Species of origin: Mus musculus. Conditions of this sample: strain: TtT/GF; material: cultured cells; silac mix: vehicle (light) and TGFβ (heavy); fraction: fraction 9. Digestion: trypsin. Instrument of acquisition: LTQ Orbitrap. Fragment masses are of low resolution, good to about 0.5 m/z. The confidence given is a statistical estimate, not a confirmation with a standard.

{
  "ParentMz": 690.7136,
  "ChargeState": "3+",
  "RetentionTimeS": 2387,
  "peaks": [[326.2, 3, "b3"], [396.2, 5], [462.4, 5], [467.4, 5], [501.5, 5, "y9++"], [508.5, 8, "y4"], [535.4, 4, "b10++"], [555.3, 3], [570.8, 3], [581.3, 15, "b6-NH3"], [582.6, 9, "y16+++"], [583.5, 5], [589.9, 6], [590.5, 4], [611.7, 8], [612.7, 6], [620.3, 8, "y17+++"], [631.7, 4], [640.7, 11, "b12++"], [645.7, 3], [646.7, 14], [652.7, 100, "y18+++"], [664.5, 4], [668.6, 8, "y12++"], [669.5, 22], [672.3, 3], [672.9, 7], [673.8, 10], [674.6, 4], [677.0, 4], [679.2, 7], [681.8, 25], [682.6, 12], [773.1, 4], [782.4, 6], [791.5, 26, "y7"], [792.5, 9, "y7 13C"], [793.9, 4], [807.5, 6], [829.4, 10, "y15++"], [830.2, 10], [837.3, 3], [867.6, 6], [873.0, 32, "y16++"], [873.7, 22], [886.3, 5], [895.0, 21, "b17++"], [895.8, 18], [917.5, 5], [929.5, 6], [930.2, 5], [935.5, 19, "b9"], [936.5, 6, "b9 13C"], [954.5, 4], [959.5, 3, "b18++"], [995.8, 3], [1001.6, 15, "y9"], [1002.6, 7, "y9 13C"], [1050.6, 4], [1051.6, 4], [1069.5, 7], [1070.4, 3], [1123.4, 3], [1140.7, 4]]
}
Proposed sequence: DPLSANHSLK[+6.0201]PLPSVPEEK[+6.0201] (confidence 99%)
Mods: a heavy SILAC label on K10 and a heavy SILAC label on K19; Formula: C79[13C]12H148N24O30; Intensity explained: 51%; Protein's organism: Mus musculus; Order taken from the database: A5-H7, S8-L9, P11-L12, P13-V15, P16-E17